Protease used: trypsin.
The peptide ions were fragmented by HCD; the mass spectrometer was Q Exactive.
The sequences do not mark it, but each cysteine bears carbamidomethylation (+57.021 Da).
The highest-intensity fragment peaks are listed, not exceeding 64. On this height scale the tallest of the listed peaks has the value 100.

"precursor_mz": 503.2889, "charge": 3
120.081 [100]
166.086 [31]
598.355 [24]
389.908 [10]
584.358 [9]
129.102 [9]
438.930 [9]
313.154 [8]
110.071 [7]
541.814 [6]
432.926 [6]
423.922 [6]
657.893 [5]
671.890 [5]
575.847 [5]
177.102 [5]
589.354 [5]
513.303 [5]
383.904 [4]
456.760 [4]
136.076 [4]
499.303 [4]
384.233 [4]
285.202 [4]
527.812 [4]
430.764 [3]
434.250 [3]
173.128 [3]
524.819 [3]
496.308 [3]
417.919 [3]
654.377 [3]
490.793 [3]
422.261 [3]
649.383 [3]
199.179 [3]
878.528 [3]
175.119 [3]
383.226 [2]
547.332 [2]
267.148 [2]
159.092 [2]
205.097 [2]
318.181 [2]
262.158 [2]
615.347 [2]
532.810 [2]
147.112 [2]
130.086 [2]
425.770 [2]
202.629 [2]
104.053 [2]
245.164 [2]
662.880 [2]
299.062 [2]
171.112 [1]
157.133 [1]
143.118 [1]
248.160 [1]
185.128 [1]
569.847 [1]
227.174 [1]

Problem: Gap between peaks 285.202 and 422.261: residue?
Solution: gap=137.059; residue=histidine (H); residue mass=137.059

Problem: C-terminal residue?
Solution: Phenylalanine, i.e. F.

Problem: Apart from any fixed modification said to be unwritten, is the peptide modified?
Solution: No modification to report.

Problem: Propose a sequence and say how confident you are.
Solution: RKHTGGKILGFFF
Assignment confidence: 0.99

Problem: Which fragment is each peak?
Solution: 120.08 is immonium F; 166.09 is y1; 598.36 is b11(2+); 313.15 is y2; 110.07 is immonium H; 671.89 is b12(2+); 177.10 is int. GF-CO; 589.35 is b11-H2O(2+); 285.20 is b2; 430.76 is b8-H2O(2+); 524.82 is b10(2+); 496.31 is b9(2+); 422.26 is b3; 199.18 is int. IL-CO; 878.53 is b8; 383.23 is b7(2+); 205.10 is int. GF; 318.18 is int. LGF; 262.16 is b4(2+); 202.63 is b3-H2O(2+); 662.88 is b12-H2O(2+); 171.11 is int. LG; 143.12 is int. LG-CO; 227.17 is int. IL